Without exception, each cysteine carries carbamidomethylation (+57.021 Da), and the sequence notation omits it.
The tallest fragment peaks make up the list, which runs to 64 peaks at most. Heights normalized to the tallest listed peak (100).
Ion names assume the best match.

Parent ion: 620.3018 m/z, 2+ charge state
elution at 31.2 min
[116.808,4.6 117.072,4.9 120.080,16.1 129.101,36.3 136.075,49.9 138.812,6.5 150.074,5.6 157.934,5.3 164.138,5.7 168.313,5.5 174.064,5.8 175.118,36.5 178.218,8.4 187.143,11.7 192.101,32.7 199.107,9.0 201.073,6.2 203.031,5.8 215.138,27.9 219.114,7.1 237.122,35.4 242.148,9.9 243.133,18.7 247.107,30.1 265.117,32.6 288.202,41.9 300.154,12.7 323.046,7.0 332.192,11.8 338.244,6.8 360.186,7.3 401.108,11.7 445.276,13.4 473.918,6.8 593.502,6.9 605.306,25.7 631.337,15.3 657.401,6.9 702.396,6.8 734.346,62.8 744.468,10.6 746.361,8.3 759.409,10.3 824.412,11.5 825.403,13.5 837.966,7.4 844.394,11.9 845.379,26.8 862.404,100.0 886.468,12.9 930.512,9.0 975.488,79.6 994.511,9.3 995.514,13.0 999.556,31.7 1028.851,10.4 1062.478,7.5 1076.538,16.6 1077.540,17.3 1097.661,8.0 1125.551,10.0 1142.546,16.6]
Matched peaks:
y2 +ER(+28.03): 332.192
y3 +I: 445.276
y4 +C: 605.306
y5 +E: 734.346
y6 +Q: 862.404
y7 +I: 975.488
y8 +T: 1076.538
b2 +YT: 265.117
y6-H2O: 844.394
y6-NH3: 845.379
b2-H2O: 247.107
b3-H2O: 360.186
a2: 237.122
int(TI-CO): 187.143
int(TI): 215.138
int(IQ): 242.148
int(IE): 243.133
imm Y: 136.075
y8 13C: 1077.540
Best match: YTIQECIER(+28.03) (prob. 0.25)
Observed mass: 1238.589 Da

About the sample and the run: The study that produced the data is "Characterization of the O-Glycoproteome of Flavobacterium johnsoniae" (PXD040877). The sample was taken from Flavobacterium johnsoniae UW101. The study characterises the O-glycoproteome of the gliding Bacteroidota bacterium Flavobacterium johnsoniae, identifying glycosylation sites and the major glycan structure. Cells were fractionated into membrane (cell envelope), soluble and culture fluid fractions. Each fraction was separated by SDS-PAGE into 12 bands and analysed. Sample details: strain: UW101; material: soluble fraction; extract: SDS-PAGE gel bands, trypsin digest. Digest: trypsin. Recorded on Orbitrap Fusion Lumos.